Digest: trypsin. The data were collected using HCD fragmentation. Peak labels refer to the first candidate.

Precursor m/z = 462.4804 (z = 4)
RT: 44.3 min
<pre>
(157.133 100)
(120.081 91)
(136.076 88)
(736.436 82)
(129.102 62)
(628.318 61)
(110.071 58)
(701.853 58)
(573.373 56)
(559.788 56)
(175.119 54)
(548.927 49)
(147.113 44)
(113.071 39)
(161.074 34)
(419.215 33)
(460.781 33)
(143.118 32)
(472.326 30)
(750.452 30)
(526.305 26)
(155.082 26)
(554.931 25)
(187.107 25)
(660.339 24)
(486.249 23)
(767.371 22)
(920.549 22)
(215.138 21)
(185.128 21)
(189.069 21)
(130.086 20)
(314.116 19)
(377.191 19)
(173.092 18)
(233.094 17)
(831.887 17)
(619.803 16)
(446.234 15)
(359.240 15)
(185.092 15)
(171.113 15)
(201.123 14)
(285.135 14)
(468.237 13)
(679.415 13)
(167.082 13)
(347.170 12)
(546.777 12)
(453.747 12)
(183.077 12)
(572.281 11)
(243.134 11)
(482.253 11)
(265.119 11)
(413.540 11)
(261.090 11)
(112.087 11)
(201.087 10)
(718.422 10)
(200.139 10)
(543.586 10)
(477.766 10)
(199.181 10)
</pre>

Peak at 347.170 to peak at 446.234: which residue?
The gap is 99.064, which matches valine (V), residue mass 99.068.

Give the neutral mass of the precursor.
Mass (neutral) 1845.892 Da, computed as (m/z − 1.00728) × 4.

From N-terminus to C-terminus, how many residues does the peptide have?
Residues: 16.

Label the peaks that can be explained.
175.119 y1 +R
347.170 y3 +GD
446.234 y4 +V
486.249 y9++
559.788 y10++ +F
628.318 y11++ +H
419.215 y11+++
701.853 y12++ +F
468.237 y12+++
767.371 y13++ +M
831.887 y14++ +E
554.931 y14+++
185.128 b2 +AI
619.803 y11-NH3++
157.133 a2
110.071 imm H
112.087 imm R-NH3
120.081 imm F

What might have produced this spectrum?
AIEMFHFRGPSQVGDR (99%)

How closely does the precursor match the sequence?
The m/z should be 462.4809 in theory, so the error is -1.0 ppm.